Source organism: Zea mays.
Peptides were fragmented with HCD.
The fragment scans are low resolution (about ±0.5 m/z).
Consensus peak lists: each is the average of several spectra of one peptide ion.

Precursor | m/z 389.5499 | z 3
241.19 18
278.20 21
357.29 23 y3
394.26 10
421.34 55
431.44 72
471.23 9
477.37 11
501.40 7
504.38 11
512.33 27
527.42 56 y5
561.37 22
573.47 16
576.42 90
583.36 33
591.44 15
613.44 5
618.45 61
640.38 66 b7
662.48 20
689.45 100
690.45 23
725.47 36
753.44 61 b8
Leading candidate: GIAGGM[+15.9949]HIGLPK
Assignment confidence: fairly high, 90%
Modified residues: oxidation on M6
Molecular formula: C51H87N15O14S
Calculated monoisotopic mass: 1165.6278 Da
Share of listed intensity explained: 24%
Bond coverage: 3 of 11